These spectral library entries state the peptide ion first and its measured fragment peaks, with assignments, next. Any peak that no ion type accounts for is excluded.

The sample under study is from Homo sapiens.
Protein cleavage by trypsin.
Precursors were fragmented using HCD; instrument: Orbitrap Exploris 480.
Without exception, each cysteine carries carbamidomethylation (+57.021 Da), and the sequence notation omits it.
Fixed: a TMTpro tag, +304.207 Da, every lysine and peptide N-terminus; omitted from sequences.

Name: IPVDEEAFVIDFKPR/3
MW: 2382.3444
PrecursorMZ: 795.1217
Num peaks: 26
120.081 44 F immonium
175.119 11 y1
245.077 8 int(DE)
272.171 12 y2
305.214 33 intact tag
312.155 12 int(PVD)
390.303 38 a1
418.298 100 b1
426.274 17 y4²⁺
441.197 9 int(PVDE)
570.239 9 int(PVDEE)
614.418 12 b3
641.276 11 int(PVDEEA)
698.917 7 y9²⁺
729.445 19 b4
851.541 27 y4
858.487 10 b5
966.568 19 y5
983.532 48 y14²⁺
987.533 7 b6
1058.566 11 b7
1079.652 28 y6
1178.720 19 y7
1325.789 19 y8
1396.827 15 y9
1966.058 11 y14
Reliability: 0.99